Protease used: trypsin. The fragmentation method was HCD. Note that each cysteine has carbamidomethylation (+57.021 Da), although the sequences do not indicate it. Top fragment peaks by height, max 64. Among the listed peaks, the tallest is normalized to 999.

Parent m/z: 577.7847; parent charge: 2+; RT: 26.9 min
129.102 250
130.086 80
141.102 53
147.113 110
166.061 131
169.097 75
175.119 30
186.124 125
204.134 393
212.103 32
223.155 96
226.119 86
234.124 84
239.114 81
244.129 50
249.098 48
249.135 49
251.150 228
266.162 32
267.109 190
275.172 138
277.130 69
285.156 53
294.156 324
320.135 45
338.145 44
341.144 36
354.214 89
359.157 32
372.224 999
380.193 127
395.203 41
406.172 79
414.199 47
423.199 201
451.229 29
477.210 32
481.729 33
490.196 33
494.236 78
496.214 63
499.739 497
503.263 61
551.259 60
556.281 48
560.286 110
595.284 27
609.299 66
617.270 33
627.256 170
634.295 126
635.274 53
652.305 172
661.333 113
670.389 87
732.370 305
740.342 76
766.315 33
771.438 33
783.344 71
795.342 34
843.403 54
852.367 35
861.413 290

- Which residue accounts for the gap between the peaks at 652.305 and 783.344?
  The separation is 131.039, consistent with methionine (M) at residue mass 131.040.

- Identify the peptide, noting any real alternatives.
  #1 (carb)-IHEATGMPAGK: 99%

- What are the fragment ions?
  129.102 = a1 | 130.086 = y1-NH3 | 141.102 = int. PA-CO | 147.113 = y1 | 169.097 = int. PA | 186.124 = y2-H2O | 204.134 = y2 | 226.119 = int. PAG | 239.114 = int. HE-CO | 249.098 = int. HE-H2O | 266.162 = a2 | 267.109 = int. HE | 275.172 = y3 | 294.156 = b2 | 320.135 = int. HEA-H2O | 338.145 = int. HEA | 354.214 = y4-H2O | 359.157 = int. EATG | 372.224 = y4 | 395.203 = a3 | 423.199 = b3 | 494.236 = b4 | 499.739 = y10++ | 503.263 = y5 | 560.286 = y6 | 595.284 = b5 | 634.295 = b6-H2O | 652.305 = b6 | 661.333 = y7 | 732.370 = y8 | 783.344 = b7 | 843.403 = y9-H2O | 861.413 = y9